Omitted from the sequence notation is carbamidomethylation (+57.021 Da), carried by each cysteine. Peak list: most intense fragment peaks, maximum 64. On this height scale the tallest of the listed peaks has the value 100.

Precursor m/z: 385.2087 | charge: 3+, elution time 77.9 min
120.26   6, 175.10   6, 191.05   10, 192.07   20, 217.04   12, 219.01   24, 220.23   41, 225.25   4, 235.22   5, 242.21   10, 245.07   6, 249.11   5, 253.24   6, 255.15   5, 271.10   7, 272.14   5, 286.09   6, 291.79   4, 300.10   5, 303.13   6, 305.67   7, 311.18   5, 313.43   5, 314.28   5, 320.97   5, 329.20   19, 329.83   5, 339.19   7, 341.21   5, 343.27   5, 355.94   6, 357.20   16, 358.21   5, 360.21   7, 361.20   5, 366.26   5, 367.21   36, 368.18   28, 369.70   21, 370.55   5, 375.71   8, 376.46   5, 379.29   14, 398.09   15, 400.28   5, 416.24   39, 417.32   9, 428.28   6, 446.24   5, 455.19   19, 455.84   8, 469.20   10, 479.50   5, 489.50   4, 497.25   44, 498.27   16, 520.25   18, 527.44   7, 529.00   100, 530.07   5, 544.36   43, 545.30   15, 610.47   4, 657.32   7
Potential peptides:
#1 PFDHIQLQR, very strong, 99%
Precursor mass error: +0.2 ppm
Matched intensity: 49%
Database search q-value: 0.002
Species: Thermaerobacillus caldiproteolyticus
Peptide ends: one end was not made by the enzyme
Order not shown by the fragments: none
Fragment matches:
ion	m/z
y1	175.10
a2	217.04
b2	245.07
y2	303.13
y5++	329.20
b3	360.21
b6++	369.70
precursor-H2O+++	379.29
y6++	398.09
y3	416.24
y3 M+1	417.32
y7++	455.19
b4	497.25
b4 M+1	498.27
y8++	529.00
y4	544.36
y4 M+1	545.30
b5	610.47

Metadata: Sample species: Thermaerobacillus caldiproteolyticus. Sample conditions: strain: 1A02591; material: culture supernatant (secretome); medium: casein medium (0.3% casein, 0.2% yeast extract, artificial seawater, pH 7.5); time: 12 h growth at 55°C; extract: TCA/acetone precipitated proteins, trypsin digest; genome: JAEILW000000000. The peptides come from proteins digested with trypsin. Acquisition details: instrument LTQ Orbitrap Elite, fragmentation CID. Fragment m/z values are accurate only to about 0.5.